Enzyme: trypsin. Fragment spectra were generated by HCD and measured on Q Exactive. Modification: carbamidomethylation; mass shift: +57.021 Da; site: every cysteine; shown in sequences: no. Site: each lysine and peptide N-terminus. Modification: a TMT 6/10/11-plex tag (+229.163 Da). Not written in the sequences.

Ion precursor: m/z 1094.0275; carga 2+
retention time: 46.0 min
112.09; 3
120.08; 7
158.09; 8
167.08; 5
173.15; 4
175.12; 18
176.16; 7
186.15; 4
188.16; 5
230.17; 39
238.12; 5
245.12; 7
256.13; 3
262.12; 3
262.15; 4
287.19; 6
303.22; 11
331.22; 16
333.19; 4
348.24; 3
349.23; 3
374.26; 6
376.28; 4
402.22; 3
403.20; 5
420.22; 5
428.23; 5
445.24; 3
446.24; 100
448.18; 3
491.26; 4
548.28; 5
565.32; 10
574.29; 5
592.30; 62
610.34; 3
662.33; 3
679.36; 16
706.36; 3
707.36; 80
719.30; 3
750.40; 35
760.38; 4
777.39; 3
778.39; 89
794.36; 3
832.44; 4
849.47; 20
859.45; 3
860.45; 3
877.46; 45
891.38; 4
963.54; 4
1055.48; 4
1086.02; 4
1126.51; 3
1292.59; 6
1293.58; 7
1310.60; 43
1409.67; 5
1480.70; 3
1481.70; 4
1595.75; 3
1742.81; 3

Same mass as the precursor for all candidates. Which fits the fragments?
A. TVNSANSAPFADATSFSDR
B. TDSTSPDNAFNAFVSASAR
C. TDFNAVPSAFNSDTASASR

Option C. For the b and y ions, the match counts are 2 for A, 5 for B and 17 for C.

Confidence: 99%
Annotation:
imm. R-NH3 112.09
imm. F 120.08
y1-NH3+ 158.09
y1+ 175.12
tag ion 230.17
internal PSA-H2O 238.12
y2-NH3+ 245.12
internal PSA 256.13
internal FN 262.12
y2+ 262.15
a1+ 303.22
b1+ 331.22
y3+ 333.19
y4-NH3+ 403.20
y4+ 420.22
b2-H2O+ 428.23
b2+ 446.24
internal DFNA 448.18
y5+ 491.26
a3+ 565.32
y6-H2O+ 574.29
y6+ 592.30
a4+ 679.36
b4+ 707.36
a5+ 750.40
b5-H2O+ 760.38
b5+ 778.39
y8+ 794.36
a6+ 849.47
b6-H2O+ 859.45
b6-H2O+ isotope 860.45
b6+ 877.46
y9-NH3+ 891.38
y10+ 1055.48
y11+ 1126.51
y13-H2O+ 1292.59
y13-NH3+ 1293.58
y13+ 1310.60
y14+ 1409.67
b13+ 1595.75